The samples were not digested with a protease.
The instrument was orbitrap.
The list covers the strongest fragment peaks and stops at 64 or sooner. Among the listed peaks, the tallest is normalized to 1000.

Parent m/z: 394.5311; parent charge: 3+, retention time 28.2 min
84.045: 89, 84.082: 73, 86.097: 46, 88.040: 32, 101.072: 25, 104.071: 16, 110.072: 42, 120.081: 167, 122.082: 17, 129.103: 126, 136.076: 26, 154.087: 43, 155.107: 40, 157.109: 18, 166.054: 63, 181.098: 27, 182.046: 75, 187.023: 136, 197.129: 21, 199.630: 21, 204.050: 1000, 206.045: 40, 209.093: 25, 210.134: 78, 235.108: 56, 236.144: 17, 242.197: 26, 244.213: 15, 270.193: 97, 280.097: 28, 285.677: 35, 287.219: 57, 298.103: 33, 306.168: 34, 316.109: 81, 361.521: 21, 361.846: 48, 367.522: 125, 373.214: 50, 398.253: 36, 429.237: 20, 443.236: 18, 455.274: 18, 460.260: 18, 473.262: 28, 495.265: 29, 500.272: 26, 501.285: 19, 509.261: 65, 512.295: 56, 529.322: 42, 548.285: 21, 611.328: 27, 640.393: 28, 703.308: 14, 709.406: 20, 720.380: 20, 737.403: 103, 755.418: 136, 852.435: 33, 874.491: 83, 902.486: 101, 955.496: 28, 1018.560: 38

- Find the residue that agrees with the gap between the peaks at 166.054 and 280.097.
  The gap equals 114.043 and corresponds to asparagine (N), which has a residue mass of 114.043.

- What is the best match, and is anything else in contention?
  - RLQGGKDFNM(ox) [99%]

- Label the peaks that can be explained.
    120.081 immonium F
  755.418 b7
  737.403 b7-18
  902.486 b8
  270.193 b2
  84.045 immonium Q-17
  874.491 a8
  84.082 immonium K-17
  166.054 y1
  512.295 b5
  86.097 immonium L/I
  398.253 b3
  88.040 immonium D
  495.265 b5-17
  280.097 y2
  640.393 b6
  242.197 a2
  101.072 immonium Q
  199.630 b3^2
  455.274 b4
  443.236 b8-17^2

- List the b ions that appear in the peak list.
  b2, b3, b4, b5, b6, b7 and b8.

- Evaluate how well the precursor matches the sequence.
  By calculation the m/z is 394.5292, which means an error of +4.7 ppm.

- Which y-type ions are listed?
  y1 and y2.